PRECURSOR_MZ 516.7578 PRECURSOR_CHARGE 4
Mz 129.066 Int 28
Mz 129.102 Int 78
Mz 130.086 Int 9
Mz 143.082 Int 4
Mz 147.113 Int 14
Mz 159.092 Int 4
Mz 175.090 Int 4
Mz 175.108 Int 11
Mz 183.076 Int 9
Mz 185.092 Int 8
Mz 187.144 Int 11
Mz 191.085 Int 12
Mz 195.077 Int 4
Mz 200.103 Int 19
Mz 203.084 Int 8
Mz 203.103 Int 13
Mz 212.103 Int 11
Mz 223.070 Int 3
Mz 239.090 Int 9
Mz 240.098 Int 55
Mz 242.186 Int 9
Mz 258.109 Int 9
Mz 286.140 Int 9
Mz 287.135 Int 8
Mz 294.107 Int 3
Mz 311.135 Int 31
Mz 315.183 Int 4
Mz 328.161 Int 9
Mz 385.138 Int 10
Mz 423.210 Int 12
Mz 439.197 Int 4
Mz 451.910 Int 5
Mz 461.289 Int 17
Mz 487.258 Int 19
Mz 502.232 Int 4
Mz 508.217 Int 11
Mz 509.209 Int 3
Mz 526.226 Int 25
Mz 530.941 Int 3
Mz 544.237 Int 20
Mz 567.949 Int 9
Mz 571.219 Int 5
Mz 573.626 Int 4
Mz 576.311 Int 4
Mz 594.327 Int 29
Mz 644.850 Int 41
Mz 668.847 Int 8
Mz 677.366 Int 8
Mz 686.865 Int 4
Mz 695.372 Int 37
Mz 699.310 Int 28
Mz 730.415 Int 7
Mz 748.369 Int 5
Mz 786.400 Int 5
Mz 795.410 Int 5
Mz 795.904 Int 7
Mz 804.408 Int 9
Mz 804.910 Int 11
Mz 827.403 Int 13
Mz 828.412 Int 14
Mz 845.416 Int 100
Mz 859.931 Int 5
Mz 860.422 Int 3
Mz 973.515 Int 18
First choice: Q(deam)QAQSMTTTIKPGDDWKK (low) / QQAQ(deam)SMTTTIKPGDDWKK (very low) / QQ(deam)AQSMTTTIKPGDDWKK (very low)
Positional isomers that this scan does not fully resolve.
Protein match: Probable ATP-dependent RNA helicase DDX6 (DDX6, P26196)
Annotated peaks (top candidate): [(845.42, "y7"), (129.10, "y1-H2O"), (240.10, "b2-H2O"), (644.85, "y11^2"), (695.37, "y12^2"), (311.14, "b3-H2O"), (594.33, "y10^2"), (699.31, "internal PGDDWK"), (526.23, "b5-H2O"), (544.24, "b5"), (487.26, "y8^2"), (200.10, "internal QA"), (973.52, "y8"), (461.29, "y3"), (828.41, "y7-H2O+i"), (147.11, "y1"), (203.10, "internal TT"), (827.40, "y7-H2O"), (423.21, "y7^2"), (804.91, "y14^2+i"), (175.11, "internal TT-CO"), (385.14, "internal PGDD"), (258.11, "b2"), (804.41, "y14^2"), (130.09, "y1-NH3"), (328.16, "internal QAQ"), (242.19, "internal IK"), (185.09, "internal TT-H2O"), (287.14, "internal AQS"), (795.90, "y14-NH3^2"), (571.22, "internal PGDDW"), (748.37, "y6"), (859.93, "y15-NH3^2"), (795.41, "y14-H2O^2"), (439.20, "b4-H2O"), (315.18, "internal WK"), (159.09, "W immonium"), (576.31, "y4"), (686.87, "y12-NH3^2")]

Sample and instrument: Species sampled: Homo sapiens. Fragmentation = HCD.